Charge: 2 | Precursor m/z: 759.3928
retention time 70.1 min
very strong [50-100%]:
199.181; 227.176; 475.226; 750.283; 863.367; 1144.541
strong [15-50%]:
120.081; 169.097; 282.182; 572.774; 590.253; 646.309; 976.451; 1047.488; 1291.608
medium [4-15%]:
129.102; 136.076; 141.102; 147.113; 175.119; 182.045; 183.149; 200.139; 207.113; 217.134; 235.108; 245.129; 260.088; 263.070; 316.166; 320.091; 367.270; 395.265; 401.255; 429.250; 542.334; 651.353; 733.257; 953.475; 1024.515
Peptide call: ILFPALIC(cam)N(deam)GNER
Chance of being right: 99%
Close rivals: none found
Molecular formula: C67H108N18O20S; Monoisotopic mass: 1516.7708 Da; Precursor error: +0.2 ppm; Share of listed intensity explained: 89%; Cleavages seen: 9 of 12; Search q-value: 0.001; Source protein: Chromosome segregation protein ParM (GQ588_07230, A0A857DGK6); Position in protein: 27-39; Neutral mass: 1516.771 Da
Peak annotations:
1144.541  y10
227.176  b2
750.283  y6
475.226  y4
199.181  a2
863.367  y7
120.081  imm(F)
572.774  y10^2+
169.097  int(PA)
282.182  int(PAL)
976.451  y8
1047.488  y9
590.253  y5
1291.608  y11
646.309  y11^2+
141.102  int(PA-CO)
395.265  int(PALI)
175.119  y1
316.166  int(FPA)
245.129  int(FP)
429.250  int(LFPA)
217.134  int(FP-CO)
542.334  b5
733.257  y6-NH3

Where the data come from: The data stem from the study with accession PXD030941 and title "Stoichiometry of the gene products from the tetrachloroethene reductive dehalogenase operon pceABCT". The material is from Dehalobacter restrictus. Proteins were cut into peptides with trypsin. The fragmentation method was HCD, and the measurements were made on Orbitrap Exploris 480.